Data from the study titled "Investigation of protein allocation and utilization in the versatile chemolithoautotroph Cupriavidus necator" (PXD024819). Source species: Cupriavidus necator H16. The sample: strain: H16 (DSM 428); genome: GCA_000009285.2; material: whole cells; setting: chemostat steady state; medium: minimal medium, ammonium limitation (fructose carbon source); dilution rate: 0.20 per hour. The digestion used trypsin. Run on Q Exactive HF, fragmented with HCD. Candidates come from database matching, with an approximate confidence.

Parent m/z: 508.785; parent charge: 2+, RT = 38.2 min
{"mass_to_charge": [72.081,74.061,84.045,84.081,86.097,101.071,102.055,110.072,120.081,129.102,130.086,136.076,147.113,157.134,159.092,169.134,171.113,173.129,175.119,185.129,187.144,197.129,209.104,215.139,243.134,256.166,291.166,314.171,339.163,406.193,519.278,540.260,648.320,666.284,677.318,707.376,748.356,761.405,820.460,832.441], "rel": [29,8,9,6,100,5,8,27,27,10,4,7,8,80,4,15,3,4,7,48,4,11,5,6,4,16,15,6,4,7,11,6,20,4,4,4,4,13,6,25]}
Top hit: ALALELDSGK (confidence 99%)
Modifications: none; Molecular formula: C44H77N11O16; Protein: UvrABC system protein A (uvrA1, Q0KEM1); Protein positions: 242-251; Protein's organism: Cupriavidus necator
Labelled peaks:
86.10 Imm-L/I
157.13 a2
185.13 b2
832.44 y8
648.32 y6
256.17 b3
291.17 y3
761.41 y7
519.28 y5
129.10 y1-H2O
84.05 Imm-E-H2O
147.11 y1
102.06 Imm-E
406.19 y4
84.08 Imm-K-NH3
314.17 int. ALE
215.14 int. LE-CO
130.09 y1-NH3
243.13 int. LE
Probably co-isolated: HNLDDAIAHFSMR (3+, m/z 509.58): y1 175.12, y4 540.26, b6 666.28, y5 677.32, y6 748.36